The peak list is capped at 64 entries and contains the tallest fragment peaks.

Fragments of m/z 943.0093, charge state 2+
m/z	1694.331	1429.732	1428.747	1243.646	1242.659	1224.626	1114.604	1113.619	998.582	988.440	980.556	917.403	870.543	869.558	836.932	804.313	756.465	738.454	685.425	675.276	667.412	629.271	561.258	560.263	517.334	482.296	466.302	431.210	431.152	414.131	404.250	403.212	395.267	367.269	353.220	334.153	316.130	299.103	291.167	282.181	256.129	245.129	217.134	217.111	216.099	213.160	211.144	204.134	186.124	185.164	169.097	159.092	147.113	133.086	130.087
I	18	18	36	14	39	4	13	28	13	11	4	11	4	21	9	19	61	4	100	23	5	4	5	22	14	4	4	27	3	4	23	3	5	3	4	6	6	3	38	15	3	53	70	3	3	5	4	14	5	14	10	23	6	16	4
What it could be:
1. VLPFWEDQ[Deamidated]IAPALLSGK (0.98)
Modified residues: deamidation on Q8 | Molecular formula: C90H137N19O25 | Error: +0.4 ppm | Intensity explained: 76% | Cleavages seen: 12 of 16
Marked peaks: 147.113 = y1+, 204.134 = y2+, 291.167 = y3+, 404.250 = y4+, 517.334 = y5+, 685.425 = y7+, 756.465 = y8+, 998.582 = y10+, 1113.619 = y11+, 1242.659 = y12+, 1428.747 = y13+, 836.932 = y15++, 213.160 = b2+, 130.087 = y1-NH3+, 186.124 = y2-H2O+, 667.412 = y7-H2O+, 738.454 = y8-H2O+, 185.164 = a2+, 169.097 = internal AP, 211.144 = internal LP, 217.134 = internal PF-CO, 245.129 = internal PF, 282.181 = internal IAP, 316.130 = internal WE, 334.153 = internal FW, 353.220 = internal IAPA, 395.267 = internal PALL, 431.210 = internal PFW, 482.296 = internal PALLS, 675.276 = internal PFWED, 159.092 = imm W

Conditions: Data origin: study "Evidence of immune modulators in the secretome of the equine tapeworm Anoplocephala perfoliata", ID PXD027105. The sample: organism: Anoplocephala perfoliata; material: excretory-secretory products (culture supernatant of adult worms); medium: supplemented DMEM; time: 5 h in vitro maintenance. Digestion of the proteins employed trypsin. Instrument of acquisition: Q Exactive HF.